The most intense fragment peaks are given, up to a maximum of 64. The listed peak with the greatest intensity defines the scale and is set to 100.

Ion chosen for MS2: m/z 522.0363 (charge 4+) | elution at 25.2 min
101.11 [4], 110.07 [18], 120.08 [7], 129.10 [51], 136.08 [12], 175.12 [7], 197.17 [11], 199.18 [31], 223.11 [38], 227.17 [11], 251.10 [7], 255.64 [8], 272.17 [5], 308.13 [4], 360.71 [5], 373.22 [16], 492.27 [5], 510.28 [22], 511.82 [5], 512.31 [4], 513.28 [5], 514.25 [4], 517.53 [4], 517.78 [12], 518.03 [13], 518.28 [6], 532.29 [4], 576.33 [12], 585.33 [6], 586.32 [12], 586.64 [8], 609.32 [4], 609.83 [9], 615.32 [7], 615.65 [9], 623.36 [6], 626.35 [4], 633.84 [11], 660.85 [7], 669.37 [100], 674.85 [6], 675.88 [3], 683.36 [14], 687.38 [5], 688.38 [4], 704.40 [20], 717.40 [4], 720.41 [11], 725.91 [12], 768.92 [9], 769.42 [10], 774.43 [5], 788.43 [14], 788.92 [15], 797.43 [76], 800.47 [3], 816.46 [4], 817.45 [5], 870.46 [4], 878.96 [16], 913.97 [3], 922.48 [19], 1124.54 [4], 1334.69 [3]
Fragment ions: y1+ 175.12, y2+ 272.17, y3+ 373.22, y4+ 510.28, y4++ 255.64, y5+ 623.36, y6+ 720.41, y6++ 360.71, y10++ 626.35, y12++ 704.40, y13++ 768.92, y14++ 797.43, y15++ 878.96, y16++ 922.48, y16+++ 615.32, b11++ 609.83, b12++ 683.36, b14++ 788.43, y4-H2O+ 492.27, y14-NH3++ 788.92, y15-NH3++ 870.46, y16-NH3++ 913.97, b12-NH3++ 674.85, a1+ 101.11, precursor-H2O++++ 517.53, precursor-NH3++++ 517.78, int. SY-CO 223.11, int. SY 251.10, int. SYG 308.13, int. ERVF 532.29, imm H 110.07, imm F 120.08, imm Y 136.08, precursor-NH3++++ isotope 518.03, precursor-NH3++++ 2nd isotope 518.28, y16+++ isotope 615.65
Best hit: KISYGEGVERVFPLHTPR
Confidence in the match: almost certain
Intensity explained: 56%
Backbone bonds with an ion: 13 of 17
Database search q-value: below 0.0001
Protein: Large ribosomal subunit protein bL19 (rplS, B2UM93)
Protein positions: 62-79
Protein's organism: Akkermansia muciniphila
Order not shown by the fragments: K1-I2, G7-V8, E9-V11

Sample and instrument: Species sampled: Akkermansia muciniphila ATCC BAA-835. The peptides come from proteins digested with trypsin. Instrument and fragmentation method: Orbitrap Exploris 480, HCD.